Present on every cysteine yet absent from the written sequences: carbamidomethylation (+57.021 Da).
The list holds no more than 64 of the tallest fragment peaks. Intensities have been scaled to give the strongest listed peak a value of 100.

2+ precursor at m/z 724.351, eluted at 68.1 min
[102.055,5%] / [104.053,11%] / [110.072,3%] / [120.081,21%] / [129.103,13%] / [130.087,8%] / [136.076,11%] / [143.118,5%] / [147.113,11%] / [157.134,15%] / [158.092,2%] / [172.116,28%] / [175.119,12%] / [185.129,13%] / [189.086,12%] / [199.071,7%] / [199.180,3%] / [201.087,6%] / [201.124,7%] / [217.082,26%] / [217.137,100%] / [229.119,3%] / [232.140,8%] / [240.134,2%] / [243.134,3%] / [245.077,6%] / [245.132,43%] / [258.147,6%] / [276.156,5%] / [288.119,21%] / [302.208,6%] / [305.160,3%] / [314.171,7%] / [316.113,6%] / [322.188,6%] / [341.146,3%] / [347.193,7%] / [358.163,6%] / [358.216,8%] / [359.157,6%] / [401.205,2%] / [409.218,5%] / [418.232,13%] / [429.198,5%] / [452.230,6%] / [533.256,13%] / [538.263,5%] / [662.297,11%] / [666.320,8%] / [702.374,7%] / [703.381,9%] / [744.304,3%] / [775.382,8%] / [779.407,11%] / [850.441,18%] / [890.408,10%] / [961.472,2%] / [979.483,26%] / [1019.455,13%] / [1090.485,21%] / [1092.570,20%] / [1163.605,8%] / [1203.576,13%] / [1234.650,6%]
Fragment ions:
y1	147.113
y2	276.156
y3	347.193
y4	418.232
y5	533.256
y6	662.297
y7	775.382
y8	890.408
y9	1019.455
y10	1090.485
y11	1203.576
b2	245.132
b3	358.216
y1-18	129.103
y1-17	130.087
y2-18	258.147
y4-17	401.205
a2	217.137
LA-28 internal	157.134
LA internal	185.129
AE internal	201.087
DL-28 internal	201.124
ED-28 internal	217.082
DL internal	229.119
LE internal	243.134
ED internal	245.077
LAE internal	314.171
AED internal	316.113
EDL internal	358.163
LAED internal	429.198
imm E	102.055
imm M	104.053
Possible identities:
1. MILAEDLEDAAEK, 0.99
Molecular formula: C61H102N14O24S
Share of listed intensity explained: 59%
Backbone bonds with an ion: 11 of 12
From protein: Succinate--CoA ligase [ADP-forming] subunit beta, mitochondrial (PHATRDRAFT_26921, B7FXA2)
Protein positions: 406-418

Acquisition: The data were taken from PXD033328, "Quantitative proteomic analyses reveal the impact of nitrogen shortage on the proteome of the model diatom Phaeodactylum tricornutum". The sample was obtained from Phaeodactylum tricornutum. The sample: strain: Pt1 CCMP2561; material: cells; time: 7 days. The proteins underwent trypsin digestion. For these measurements the instrument was Q Exactive HF and fragmentation was done by HCD.